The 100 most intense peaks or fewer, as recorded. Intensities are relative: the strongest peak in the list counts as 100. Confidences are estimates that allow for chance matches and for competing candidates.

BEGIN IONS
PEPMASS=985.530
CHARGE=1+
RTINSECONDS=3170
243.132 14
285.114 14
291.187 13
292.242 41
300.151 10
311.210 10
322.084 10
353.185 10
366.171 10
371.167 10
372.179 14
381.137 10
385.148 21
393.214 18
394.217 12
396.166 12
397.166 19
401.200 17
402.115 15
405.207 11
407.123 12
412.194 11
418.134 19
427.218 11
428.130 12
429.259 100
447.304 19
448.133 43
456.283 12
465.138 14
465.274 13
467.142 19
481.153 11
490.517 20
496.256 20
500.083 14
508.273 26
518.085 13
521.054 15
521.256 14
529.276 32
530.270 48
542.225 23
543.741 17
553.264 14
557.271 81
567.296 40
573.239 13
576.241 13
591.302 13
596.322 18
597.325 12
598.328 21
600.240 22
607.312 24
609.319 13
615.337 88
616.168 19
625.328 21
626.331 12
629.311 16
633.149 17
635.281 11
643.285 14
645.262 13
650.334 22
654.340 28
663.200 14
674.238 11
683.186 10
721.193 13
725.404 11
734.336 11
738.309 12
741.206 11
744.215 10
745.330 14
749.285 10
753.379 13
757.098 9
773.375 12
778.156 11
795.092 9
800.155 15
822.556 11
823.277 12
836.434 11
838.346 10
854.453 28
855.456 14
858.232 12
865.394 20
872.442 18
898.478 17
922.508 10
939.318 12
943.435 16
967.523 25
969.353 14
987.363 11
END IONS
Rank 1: LEGAWPVTL 99%
Modifications: none; Calculated mass: 984.5280 Da; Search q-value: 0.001; Protein: Inverted formin-2 (INF2, Q27J81); Position in protein: 1097-1105; Organism: Homo sapiens; Measured neutral mass: 984.523 Da; Order not shown by the fragments: none
Annotation:
243.132: b2
300.151: b3
353.185: b4-H2O
412.194: int GAWP
429.259: y4
529.276: a5
557.271: b5
615.337: y5
626.331: a6
654.340: b6
725.404: y7-H2O
753.379: b7
836.434: b8-H2O
854.453: b8
855.456: b8 M+1
872.442: y8
967.523: p-H2O

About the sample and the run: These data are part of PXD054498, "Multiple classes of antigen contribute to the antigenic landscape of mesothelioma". Organism(s): Homo sapiens. Sample details: material: pleural effusion cells; clinical group: epithelioid malignant pleural mesothelioma; extract: HLA class I peptides (W6/32 immunoprecipitation). Sample preparation did not include digestion with a protease. Mass spectrometer: Bruker Daltonics timsTOF series.